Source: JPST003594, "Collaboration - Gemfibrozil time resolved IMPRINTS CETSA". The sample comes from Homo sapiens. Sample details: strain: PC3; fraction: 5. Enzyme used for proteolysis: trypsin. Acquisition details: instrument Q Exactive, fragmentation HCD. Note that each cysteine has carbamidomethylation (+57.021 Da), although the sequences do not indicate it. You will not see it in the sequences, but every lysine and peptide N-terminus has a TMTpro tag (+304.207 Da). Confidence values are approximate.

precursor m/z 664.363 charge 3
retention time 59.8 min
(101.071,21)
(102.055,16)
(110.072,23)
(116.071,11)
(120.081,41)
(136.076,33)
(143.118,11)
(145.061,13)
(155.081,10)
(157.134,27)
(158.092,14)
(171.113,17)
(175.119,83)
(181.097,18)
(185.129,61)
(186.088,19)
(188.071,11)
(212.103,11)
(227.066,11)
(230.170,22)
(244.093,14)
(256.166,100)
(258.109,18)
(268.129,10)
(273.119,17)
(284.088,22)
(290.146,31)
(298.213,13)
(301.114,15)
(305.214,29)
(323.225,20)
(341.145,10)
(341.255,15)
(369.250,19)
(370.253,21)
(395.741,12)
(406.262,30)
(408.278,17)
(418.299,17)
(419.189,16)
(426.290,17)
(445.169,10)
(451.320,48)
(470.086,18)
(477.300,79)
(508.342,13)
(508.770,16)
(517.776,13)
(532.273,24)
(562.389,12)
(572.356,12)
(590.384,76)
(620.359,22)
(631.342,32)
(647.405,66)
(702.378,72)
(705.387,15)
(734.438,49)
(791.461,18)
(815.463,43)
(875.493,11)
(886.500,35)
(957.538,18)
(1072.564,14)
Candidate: TALGSGQDAALAVLEDR (0.99)
Molecular formula: C78[13C]7H144N22[15N]2O30; Matched intensity: 66%; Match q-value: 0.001; Protein: Proteasome subunit beta type-10 (PSMB10, P40306); Location: 164-180; Observed mass: 1990.067 Da; Termini: one end was not made by the enzyme
Fragment assignments:
(101.071,21) [immonium Q]
(102.055,16) [immonium E]
(110.072,23) [?]
(116.071,11) [?]
(120.081,41) [?]
(136.076,33) [?]
(143.118,11) [internal LG-CO]
(145.061,13) [internal GS]
(155.081,10) [?]
(157.134,27) [internal AL-CO]
(158.092,14) [y1-NH3]
(171.113,17) [internal LG]
(175.119,83) [y1]
(181.097,18) [?]
(185.129,61) [internal AL]
(186.088,19) [internal GQ]
(188.071,11) [?]
(212.103,11) [?]
(227.066,11) [?]
(230.170,22) [?]
(244.093,14) [internal QD]
(256.166,100) [internal AAL]
(258.109,18) [internal DAA]
(268.129,10) [?]
(273.119,17) [y2-NH3]
(284.088,22) [?]
(290.146,31) [y2]
(298.213,13) [?]
(301.114,15) [internal GQD]
(305.214,29) [whole tag]
(323.225,20) [?]
(341.145,10) [?]
(341.255,15) [?]
(369.250,19) [?]
(370.253,21) [?]
(395.741,12) [?]
(406.262,30) [b1]
(408.278,17) [?]
(418.299,17) [?]
(419.189,16) [y3]
(426.290,17) [?]
(445.169,10) [?]
(451.320,48) [?]
(470.086,18) [?]
(477.300,79) [b2]
(508.342,13) [?]
(508.770,16) [?]
(517.776,13) [?]
(532.273,24) [y4]
(562.389,12) [a3]
(572.356,12) [?]
(590.384,76) [b3]
(620.359,22) [?]
(631.342,32) [y5]
(647.405,66) [b4]
(702.378,72) [y6]
(705.387,15) [?]
(734.438,49) [b5]
(791.461,18) [b6]
(815.463,43) [y7]
(875.493,11) [?]
(886.500,35) [y8]
(957.538,18) [y9]
(1072.564,14) [y10]